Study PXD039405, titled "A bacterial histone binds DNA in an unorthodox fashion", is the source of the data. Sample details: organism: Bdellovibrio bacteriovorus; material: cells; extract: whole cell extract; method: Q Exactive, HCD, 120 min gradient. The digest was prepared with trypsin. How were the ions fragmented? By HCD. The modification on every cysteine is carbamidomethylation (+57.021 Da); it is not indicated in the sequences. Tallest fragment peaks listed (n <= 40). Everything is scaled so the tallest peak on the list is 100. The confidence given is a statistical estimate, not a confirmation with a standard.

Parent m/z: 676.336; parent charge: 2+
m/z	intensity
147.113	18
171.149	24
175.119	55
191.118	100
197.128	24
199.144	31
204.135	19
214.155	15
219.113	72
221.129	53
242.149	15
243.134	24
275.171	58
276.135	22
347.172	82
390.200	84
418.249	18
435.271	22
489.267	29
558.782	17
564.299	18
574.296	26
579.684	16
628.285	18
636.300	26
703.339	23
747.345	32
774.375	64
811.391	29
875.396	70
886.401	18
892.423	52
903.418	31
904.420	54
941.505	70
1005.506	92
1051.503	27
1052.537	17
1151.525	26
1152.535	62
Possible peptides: {"AFQLQQM[Oxidation]VDAGK": 0.99}
Modifications: oxidation on M7; Theoretical neutral mass: 1350.6602 Da; Explained intensity: 53%; Backbone bonds with an ion: 9 of 11; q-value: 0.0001; Protein: histidine kinase (B9G79_10630, A0A1Z3N946); Residues: 303-314; Organism: Bdellovibrio bacteriovorus; Observed mass: 1350.657 Da; Stretches of unproven order: A1-F2
Fragment matches: {"y1": 147.11, "a2": 191.12, "y2": 204.14, "int QL-CO": 214.16, "b2": 219.11, "int QL": 242.15, "y3": 275.17, "int FQ": 276.14, "b3": 347.17, "y4": 390.20, "y5": 489.27, "y6": 636.30, "y8-NH3": 875.40, "y8": 892.42, "y9-CH4SO": 941.51, "y9": 1005.51}